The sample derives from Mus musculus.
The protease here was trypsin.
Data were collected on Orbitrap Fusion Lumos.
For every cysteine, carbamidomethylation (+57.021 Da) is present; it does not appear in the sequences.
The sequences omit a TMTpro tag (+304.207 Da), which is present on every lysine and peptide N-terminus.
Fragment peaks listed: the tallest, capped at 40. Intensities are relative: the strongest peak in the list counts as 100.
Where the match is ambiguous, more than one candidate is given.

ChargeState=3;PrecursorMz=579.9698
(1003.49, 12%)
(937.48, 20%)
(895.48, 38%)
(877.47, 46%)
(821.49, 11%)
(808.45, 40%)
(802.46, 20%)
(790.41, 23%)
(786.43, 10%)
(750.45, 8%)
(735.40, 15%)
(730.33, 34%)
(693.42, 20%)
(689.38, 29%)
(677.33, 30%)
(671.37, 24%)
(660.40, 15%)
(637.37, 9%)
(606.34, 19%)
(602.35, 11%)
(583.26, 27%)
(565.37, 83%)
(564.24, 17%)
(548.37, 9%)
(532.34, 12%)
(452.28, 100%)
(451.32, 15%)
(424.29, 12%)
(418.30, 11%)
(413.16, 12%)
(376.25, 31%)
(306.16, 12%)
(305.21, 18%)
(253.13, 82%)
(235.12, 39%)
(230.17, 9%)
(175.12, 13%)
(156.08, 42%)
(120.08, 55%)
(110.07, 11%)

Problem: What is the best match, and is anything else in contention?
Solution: FIQDSIFGLCPH
Confidence: 0.99
Competing matches: none close

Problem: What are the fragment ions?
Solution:
  156.08 y1+
  253.13 y2+
  413.16 y3+
  583.26 y5+
  730.33 y6+
  452.28 b1+
  565.37 b2+
  693.42 b3+
  808.45 b4+
  895.48 b5+
  235.12 y2-H2O+
  877.47 b5-H2O+
  424.29 a1+
  110.07 imm. H
  120.08 imm. F
  305.21 whole tag

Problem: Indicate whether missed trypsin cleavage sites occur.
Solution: No missed sites.

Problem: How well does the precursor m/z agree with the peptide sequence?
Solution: Expected m/z 579.9700; deviation -0.3 ppm.

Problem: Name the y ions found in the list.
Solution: y1, y2, y3, y5 and y6.

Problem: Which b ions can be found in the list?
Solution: b1, b2, b3, b4 and b5.